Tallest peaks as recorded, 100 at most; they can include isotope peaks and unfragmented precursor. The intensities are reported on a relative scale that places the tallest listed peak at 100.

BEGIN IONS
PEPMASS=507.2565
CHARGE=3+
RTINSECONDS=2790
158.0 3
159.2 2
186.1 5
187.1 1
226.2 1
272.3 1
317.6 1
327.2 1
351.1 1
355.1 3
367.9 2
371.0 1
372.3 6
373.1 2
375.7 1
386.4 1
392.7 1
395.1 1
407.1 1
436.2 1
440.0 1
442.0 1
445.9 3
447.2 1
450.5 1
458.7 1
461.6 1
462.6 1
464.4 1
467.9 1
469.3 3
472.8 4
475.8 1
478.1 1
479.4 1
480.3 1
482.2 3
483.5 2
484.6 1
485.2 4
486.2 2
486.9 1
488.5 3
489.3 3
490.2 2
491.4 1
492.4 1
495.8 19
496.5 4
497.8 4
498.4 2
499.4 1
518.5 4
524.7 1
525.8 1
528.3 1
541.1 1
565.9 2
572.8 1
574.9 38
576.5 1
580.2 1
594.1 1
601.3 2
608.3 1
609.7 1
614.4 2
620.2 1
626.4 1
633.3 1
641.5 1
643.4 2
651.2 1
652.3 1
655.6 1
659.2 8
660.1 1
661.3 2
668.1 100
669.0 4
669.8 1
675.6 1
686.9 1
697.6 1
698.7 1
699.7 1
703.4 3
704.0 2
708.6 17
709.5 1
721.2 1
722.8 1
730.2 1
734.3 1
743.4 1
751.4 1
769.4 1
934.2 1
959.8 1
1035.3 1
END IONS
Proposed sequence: NAWLTSLTFDHSK (0.99)
Formula: C69H102N18O21; Calculated mass: 1518.7467 Da; Precursor mass error: +0.6 ppm; Intensity explained: 53%; Backbone bonds with an ion: 5 of 12; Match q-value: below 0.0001; Measured neutral mass: 1518.748 Da; Residues whose order the peaks leave open: T5-L7, T8-K13
Peak labels:
y(6)^2+	367.9
y(10)^2+	574.9
y(11)^2+ +W	668.1
y(11)^3+	445.9
y(12)^2+ +A	703.4
b(2) +NA	186.1
b(3) +W	372.3
b(4) +L	485.2
b(3)-17	355.1
b(3) isotope	373.1
b(4) isotope	486.2

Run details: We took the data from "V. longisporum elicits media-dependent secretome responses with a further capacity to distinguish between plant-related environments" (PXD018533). Biological source: Verticillium longisporum. Recorded for this sample: strain: Vl43; material: culture supernatant (exoproteome); medium: simulated xylem medium; time: 4 days in test medium after 4 days pre-culture. Protein cleavage by trypsin. Precursors were fragmented using CID; instrument: LTQ Orbitrap Velos. Expect fragment mass errors of up to 0.5 m/z.